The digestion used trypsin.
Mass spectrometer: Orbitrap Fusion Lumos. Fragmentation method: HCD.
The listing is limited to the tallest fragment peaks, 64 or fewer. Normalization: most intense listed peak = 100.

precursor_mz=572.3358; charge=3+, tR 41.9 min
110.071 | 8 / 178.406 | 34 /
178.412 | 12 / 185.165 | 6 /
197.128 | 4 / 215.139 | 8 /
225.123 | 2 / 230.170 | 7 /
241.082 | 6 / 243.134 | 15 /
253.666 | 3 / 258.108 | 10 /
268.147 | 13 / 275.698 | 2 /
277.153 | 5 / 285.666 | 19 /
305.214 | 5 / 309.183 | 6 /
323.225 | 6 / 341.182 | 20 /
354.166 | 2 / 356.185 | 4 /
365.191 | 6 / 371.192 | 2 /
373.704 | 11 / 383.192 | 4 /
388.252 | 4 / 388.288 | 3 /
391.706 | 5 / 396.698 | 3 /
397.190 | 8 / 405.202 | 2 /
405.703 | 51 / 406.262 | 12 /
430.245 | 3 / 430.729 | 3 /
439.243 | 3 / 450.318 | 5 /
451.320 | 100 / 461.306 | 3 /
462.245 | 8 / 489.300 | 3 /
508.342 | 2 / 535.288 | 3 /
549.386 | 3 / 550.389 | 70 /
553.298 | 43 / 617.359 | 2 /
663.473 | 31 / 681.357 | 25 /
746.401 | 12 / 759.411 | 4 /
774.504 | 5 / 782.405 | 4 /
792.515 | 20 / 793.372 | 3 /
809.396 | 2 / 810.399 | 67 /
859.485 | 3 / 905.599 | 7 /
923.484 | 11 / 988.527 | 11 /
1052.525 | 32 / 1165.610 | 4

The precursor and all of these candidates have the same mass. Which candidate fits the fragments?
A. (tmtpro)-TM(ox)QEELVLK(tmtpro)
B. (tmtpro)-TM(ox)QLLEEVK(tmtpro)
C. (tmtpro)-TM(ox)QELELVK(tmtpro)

Answer: C
Counting the matched b and y ions gives 8 for A, 7 for B and 13 for C.

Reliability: very strong
Fragment assignments:
ion	m/z
y1	451.320
y2	550.389
y2²⁺	275.698
y3	663.473
y4	792.515
y5	905.599
b1	406.262
b2	553.298
b3	681.357
b4	810.399
b5	923.484
b6	1052.525
b7	1165.610
y4-H2O	774.504
y4-NH3²⁺	388.252
b2-CH4SO	489.300
b2-H2O	535.288
b3-CH4SO	617.359
b4-CH4SO	746.401
b4-NH3	793.372
b5-CH4SO	859.485
b6-CH4SO	988.527
a4	782.405
EL-CO internal	215.139
EL-H2O internal	225.123
EL internal	243.134
QE internal	258.108
QEL internal	371.192
tag ion	305.214